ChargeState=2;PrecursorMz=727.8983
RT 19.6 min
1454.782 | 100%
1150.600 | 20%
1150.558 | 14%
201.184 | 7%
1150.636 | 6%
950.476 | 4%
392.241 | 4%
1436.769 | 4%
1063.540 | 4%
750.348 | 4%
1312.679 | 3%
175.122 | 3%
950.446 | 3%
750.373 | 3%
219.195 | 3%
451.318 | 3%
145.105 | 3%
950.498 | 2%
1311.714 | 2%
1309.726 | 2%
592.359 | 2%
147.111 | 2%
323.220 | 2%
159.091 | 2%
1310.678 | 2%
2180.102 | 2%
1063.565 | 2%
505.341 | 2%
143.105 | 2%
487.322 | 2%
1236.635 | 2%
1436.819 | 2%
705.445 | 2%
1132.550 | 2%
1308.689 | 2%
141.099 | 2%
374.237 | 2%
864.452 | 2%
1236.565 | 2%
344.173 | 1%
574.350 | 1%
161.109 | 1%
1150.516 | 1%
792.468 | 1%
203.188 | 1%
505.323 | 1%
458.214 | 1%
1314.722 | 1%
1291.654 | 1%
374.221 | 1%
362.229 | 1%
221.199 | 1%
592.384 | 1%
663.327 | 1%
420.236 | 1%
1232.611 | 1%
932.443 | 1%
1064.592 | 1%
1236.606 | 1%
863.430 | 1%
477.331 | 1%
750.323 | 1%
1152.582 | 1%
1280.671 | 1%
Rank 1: [+304.2054]-SLSISTSNWR - 90%
PTMs: an iTRAQ 8-plex tag on the N-terminus
Calculated monoisotopic mass: 1453.7832 Da
Precursor error: -0.8 ppm
Backbone bonds with an ion: 6 of 9
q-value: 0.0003
From protein: Carbamoyl phosphate synthase small chain, chloroplastic (Ahy_A10g048554, A0A445B5D2)
Protein positions: 132-141
Organism: Arachis hypogaea
Observed mass: 1453.782 Da
Stretches of unproven order: T6-W9
Identified fragments: precursor at 1454.782, y(8) at 950.476, b(1) at 392.241, y(6) at 750.348, y(1) at 175.122, b(3) at 592.359, Imm-W at 159.091, y(9) at 1063.565, b(2)-H2O at 487.322, b(4) at 705.445, y(2)-NH3 at 344.173, b(3)-H2O at 574.350, b(5) at 792.468, b(2) at 505.323, y(3)-NH3 at 458.214, y(5) at 663.327, y(8)-H2O at 932.443, y(7) at 863.430, a(2) at 477.331, b(9) at 1280.671

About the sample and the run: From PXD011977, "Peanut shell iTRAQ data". The biological source of the sample is Arachis hypogaea. Conditions of this sample: run type: fraction series; material: shell; extract: high-pH reversed-phase peptide fraction; itraq channels: mixed treatment conditions. Protease for the digest: trypsin. Measured on TripleTOF 5600.